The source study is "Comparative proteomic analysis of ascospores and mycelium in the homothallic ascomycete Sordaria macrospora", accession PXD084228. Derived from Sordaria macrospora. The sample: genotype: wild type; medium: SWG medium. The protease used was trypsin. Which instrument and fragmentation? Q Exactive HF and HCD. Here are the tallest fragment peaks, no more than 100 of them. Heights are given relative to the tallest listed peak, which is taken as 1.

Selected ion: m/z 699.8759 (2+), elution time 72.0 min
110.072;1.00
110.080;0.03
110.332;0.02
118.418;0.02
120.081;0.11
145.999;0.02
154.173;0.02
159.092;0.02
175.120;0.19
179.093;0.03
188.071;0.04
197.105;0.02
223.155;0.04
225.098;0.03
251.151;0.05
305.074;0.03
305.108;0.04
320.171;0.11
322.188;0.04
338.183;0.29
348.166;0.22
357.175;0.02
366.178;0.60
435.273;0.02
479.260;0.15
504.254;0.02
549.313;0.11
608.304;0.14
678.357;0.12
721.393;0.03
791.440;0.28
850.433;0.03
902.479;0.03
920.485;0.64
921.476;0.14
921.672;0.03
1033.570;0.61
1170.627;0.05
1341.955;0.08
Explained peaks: 110.072 imm H, 120.081 imm F, 175.120 y_1, 197.105 SH-CO internal, 223.155 HL-CO internal, 225.098 SH internal, 251.151 HL internal, 322.188 y_2, 338.183 a_3, 348.166 b_3-H2O, 357.175 LEN internal, 366.178 b_3, 435.273 y_3, 479.260 b_4, 549.313 y_4, 608.304 b_5, 678.357 y_5, 721.393 b_6, 791.440 y_6, 850.433 b_7, 902.479 y_7-H2O, 920.485 y_7, 1033.570 y_8, 1170.627 y_9
ID: (+27.99)-ISHLELENLFR
Match probability: 85%
Other possibilities: none
Modifications: formylation on the N-terminus
Theoretical neutral mass: 1397.7303 Da
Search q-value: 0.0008
Neutral mass: 1397.737 Da
Residues the ladder does not order: I1-S2